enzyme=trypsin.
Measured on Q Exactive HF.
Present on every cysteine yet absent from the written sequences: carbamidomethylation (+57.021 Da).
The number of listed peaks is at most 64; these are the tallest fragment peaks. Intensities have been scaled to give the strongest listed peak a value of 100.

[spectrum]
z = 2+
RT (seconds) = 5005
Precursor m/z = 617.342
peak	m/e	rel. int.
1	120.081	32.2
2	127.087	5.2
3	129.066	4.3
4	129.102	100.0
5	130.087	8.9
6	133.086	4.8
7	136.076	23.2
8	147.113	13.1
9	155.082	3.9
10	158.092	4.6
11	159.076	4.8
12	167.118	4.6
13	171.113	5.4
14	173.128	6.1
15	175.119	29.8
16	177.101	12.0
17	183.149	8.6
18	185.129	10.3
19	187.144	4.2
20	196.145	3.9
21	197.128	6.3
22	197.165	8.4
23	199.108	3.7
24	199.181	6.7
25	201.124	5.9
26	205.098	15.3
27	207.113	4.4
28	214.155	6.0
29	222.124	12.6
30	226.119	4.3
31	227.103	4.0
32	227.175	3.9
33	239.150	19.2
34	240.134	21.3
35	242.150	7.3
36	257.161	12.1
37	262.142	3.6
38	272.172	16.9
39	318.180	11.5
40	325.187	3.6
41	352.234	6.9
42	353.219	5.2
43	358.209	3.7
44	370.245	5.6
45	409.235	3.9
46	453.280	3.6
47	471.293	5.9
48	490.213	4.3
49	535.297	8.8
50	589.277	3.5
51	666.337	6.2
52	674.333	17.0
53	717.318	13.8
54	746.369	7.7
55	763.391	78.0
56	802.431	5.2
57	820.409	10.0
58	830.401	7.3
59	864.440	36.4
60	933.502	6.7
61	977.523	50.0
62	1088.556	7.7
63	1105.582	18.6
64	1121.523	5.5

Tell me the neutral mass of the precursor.
The value is 1232.669 Da, the product of (m/z − 1.00728) and 2.

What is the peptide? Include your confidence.
KQITPMGGFVR (confidence 0.99)

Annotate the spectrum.
y1 175.119
y5 535.297
y6 666.337
y7 763.391
y8 864.440
y9 977.523
y10 1105.582
b2 257.161
b3 370.245
b4 471.293
y1-NH3 158.092
y7-NH3 746.369
y10-NH3 1088.556
b2-H2O 239.150
b2-NH3 240.134
b3-H2O 352.234
b3-NH3 353.219
b4-H2O 453.280
internal TP-CO 171.113
internal GF-CO 177.101
internal TP 199.108
internal GF 205.098
internal QI-CO 214.155
internal QI 242.150
internal PMGGF 490.213
internal PMGGFV 589.277
imm(F) 120.081